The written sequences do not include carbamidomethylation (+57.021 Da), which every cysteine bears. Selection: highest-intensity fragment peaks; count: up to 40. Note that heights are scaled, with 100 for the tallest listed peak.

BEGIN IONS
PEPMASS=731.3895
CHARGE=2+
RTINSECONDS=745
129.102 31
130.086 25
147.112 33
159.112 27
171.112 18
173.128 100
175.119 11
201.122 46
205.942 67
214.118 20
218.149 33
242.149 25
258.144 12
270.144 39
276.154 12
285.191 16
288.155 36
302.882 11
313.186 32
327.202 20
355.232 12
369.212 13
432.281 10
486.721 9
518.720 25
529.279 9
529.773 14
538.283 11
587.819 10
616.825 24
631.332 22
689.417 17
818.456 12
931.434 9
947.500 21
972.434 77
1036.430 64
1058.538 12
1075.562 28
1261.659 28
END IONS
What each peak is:
y1 +K 147.11
y2 +A 218.15
y4 +TI 432.28
y6 +KE 689.42
y7 +E 818.46
y8 +Q[Deamidated] 947.50
y9 +Q 1075.56
y9++ 538.28
y10++ +V 587.82
y11 +S 1261.66
y11++ 631.33
b2 +SI 201.12
b3 +S 288.16
y1-H2O 129.10
y1-NH3 130.09
y9-NH3 1058.54
y9-H2O++ 529.28
y9-NH3++ 529.77
b3-H2O 270.14
b4-H2O 369.21
a2 173.13
int EK 258.14
Best match: SISVQQ[Deamidated]EKETIAK, probability 0.99
Calculated mass: 1460.7722 Da | Matched intensity: 54% | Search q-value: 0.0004 | Source protein: ATP synthase peripheral stalk subunit b, mitochondrial (Atp5pb, Q9CQQ7) | Residues: 226-238 | Species: Mus musculus | Neutral mass: 1460.764 Da | Order taken from the database: S1-I2, K8-E9, T10-I11

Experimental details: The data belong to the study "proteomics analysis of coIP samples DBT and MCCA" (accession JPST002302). Source species: Mus musculus. Co-immunoprecipitation proteomics from mouse hearts to examine interaction partners of BCKDH complex component DBT and of MCCA in wild type versus mitolnc-deficient mice. Specific antibody pull-downs are compared with IgG control pull-downs, with three biological replicates per group, each analysed as several runs. Proteolysis was carried out with trypsin. Fragmentation: HCD; instrument: Q Exactive.